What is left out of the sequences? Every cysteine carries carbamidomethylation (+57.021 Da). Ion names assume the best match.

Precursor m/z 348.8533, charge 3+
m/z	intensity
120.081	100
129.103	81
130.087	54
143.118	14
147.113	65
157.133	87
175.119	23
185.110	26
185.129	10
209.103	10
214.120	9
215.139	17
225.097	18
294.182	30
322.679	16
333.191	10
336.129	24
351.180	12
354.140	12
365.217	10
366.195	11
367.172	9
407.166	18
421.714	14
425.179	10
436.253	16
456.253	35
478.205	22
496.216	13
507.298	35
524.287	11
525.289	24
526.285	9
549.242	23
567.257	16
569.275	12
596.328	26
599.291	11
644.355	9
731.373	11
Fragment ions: [(120.081, "immonium F"), (129.103, "y1-H2O"), (130.087, "y1-NH3"), (147.113, "y1"), (157.133, "a2"), (185.129, "b2"), (209.103, "internal-HA"), (214.120, "internal-AAA"), (225.097, "internal-SH"), (294.182, "y2"), (322.679, "y6++"), (336.129, "internal-ESH-H2O"), (351.180, "internal-HAAA"), (354.140, "internal-ESH"), (365.217, "y3"), (366.195, "y7++"), (367.172, "internal-SHAA"), (421.714, "y8-H2O++"), (425.179, "internal-ESHA"), (436.253, "y4"), (507.298, "y5"), (644.355, "y6"), (731.373, "y7")]
Proposed sequence: ALESHAAAFK (confident, 99%)
Modified residues: none; Calculated monoisotopic mass: 1043.5400 Da; Matched intensity: 68%; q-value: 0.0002; From protein: Mannosyl-oligosaccharide glucosidase (Mogs, O88941); Position in protein: 357-366; Order taken from the database: A1-L2

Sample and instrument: The sample comes from Rattus norvegicus. Sample details: material: neonatal cardiomyocyte and sympathetic neuron co-culture cells; treatment: co-culture with sympathetic stellate neurons. The protease here was trypsin. MS instrument: Q Exactive.